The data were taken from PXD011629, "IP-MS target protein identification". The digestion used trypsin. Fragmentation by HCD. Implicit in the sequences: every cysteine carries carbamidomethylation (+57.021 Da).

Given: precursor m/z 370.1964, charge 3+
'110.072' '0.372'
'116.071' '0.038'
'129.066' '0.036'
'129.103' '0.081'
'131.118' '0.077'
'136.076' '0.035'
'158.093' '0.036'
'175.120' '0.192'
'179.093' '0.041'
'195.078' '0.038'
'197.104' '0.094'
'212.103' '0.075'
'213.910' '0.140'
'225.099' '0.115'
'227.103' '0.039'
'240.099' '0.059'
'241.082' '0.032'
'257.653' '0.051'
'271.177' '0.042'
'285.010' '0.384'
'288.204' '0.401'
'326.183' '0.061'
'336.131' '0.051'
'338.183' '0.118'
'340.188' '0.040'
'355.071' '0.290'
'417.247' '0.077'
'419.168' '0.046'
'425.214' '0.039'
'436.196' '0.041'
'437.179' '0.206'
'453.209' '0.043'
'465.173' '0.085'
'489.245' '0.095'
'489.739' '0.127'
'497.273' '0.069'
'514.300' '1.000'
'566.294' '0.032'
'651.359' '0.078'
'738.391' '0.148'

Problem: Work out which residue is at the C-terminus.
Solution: Arginine (R).

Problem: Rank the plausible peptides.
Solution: IQESHPELR
Chance of being right: 98%
Lower-ranked matches: nothing close

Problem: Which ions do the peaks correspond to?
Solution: y4 = 514.300, y2 = 288.204, Imm-H = 110.072, y1 = 175.120, y6 = 738.391, y8-17^2 = 489.739, SH internal = 225.099, y8-18^2 = 489.245, SH-28 internal = 197.104, y5 = 651.359, y3 = 417.247, y4-17 = 497.273, y5^2 = 326.183, y4^2 = 257.653, y2-17 = 271.177, PEL internal = 340.188, y7-18^2 = 425.214, PE internal = 227.103, y1-17 = 158.093

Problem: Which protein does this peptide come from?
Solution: Sideroflexin-1 (SFXN1, Q9H9B4, Homo sapiens), residues 306 to 314.